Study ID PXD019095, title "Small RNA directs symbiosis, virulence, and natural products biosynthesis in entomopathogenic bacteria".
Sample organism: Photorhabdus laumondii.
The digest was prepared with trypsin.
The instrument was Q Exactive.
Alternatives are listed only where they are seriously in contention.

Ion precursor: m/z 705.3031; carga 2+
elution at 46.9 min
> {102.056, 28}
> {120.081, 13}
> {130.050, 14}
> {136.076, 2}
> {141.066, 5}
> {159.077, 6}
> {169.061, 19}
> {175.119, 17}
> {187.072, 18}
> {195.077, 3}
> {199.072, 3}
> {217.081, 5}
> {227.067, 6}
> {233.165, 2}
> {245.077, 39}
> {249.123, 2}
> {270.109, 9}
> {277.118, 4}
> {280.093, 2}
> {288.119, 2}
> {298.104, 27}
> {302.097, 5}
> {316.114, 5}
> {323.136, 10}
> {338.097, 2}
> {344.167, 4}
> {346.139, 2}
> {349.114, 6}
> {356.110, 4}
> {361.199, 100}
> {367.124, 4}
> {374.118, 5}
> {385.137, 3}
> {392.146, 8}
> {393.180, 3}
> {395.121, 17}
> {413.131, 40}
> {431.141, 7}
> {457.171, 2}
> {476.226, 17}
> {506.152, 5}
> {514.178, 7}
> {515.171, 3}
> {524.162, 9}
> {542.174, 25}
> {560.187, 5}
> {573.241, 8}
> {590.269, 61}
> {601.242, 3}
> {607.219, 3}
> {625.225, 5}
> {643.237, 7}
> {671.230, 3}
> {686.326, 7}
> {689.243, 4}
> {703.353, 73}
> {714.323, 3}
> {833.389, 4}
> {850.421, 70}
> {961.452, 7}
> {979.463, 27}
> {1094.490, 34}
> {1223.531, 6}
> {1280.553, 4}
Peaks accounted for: 175.119 (y_1 +R), 361.199 (y_2 +W), 476.226 (y_3 +D), 590.269 (y_4 +N), 703.353 (y_5 +L), 850.421 (y_6 +F), 979.463 (y_7 +E), 1094.490 (y_8 +D), 1223.531 (y_9 +E), 1280.553 (y_10 +G), 187.072 (b_2 +EG), 316.114 (b_3 +E), 431.141 (b_4 +D), 560.187 (b_5 +E), 573.241 (y_4-NH3), 686.326 (y_5-NH3), 833.389 (y_6-NH3), 961.452 (y_7-H2O), 169.061 (b_2-H2O), 298.104 (b_3-H2O), 413.131 (b_4-H2O), 542.174 (b_5-H2O), 689.243 (b_6-H2O), 102.056 (a_1), 159.077 (a_2), 288.119 (a_3), 217.081 (internal ED-CO), 227.067 (internal ED-H2O), 245.077 (internal ED), 249.123 (internal EF-CO), 277.118 (internal EF), 302.097 (internal GED), 356.110 (internal EDE-H2O), 374.118 (internal EDE), 392.146 (internal DEF), 120.081 (F immonium)
Call: EGEDEFLNDWR (99%)
Mods: none; Monoisotopic mass: 1408.5895 Da; From protein: Chaperone protein HtpG (htpG, Q7N0P4); Residues: 182-192; Organism: Photorhabdus laumondii; Residues the ladder does not order: none